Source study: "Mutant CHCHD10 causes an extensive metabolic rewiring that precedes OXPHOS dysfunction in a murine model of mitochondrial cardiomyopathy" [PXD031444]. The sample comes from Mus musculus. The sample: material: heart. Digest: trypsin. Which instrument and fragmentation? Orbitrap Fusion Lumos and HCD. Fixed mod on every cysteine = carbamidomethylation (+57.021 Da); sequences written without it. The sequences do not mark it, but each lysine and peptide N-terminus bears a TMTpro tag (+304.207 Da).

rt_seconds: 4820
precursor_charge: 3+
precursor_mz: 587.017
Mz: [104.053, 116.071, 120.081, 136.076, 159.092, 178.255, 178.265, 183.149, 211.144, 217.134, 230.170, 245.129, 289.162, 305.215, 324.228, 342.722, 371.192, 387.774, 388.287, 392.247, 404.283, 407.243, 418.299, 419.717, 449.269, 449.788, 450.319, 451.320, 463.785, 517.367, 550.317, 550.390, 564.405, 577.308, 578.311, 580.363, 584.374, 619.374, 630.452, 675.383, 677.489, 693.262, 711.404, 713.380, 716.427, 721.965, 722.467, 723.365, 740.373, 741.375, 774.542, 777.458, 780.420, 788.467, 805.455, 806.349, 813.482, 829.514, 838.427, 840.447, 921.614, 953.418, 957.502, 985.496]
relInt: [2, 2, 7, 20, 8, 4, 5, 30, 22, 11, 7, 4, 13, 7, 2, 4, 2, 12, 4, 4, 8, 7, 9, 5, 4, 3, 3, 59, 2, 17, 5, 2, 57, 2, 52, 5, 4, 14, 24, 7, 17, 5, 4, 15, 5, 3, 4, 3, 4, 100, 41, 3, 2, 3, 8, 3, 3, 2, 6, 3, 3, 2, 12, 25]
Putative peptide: SGEYPFPLIK (0.99)
Modifications: only the fixed ones
Formula: C72[13C]14H133N13[15N]4O21
Protein: Medium-chain specific acyl-CoA dehydrogenase, mitochondrial (Acadm, P45952)
Location: 70-79
Species: Mus musculus
Order not shown by the fragments: none
Interpreted peaks: 120.081 -> imm(F) | 136.076 -> imm(Y) | 183.149 -> int. PL-CO | 211.144 -> int. PL | 217.134 -> int. PF-CO | 245.129 -> int. PF | 305.215 -> whole tag | 324.228 -> int. PLI | 387.774 -> y4++ | 392.247 -> b1+ | 449.269 -> b2+ | 451.320 -> y1+ | 550.317 -> a3+ | 564.405 -> y2+ | 578.311 -> b3+ | 677.489 -> y3+ | 713.380 -> a4+ | 723.365 -> b4-H2O+ | 741.375 -> b4+ | 774.542 -> y4+ | 838.427 -> b5+ | 921.614 -> y5+ | 957.502 -> a6+ | 985.496 -> b6+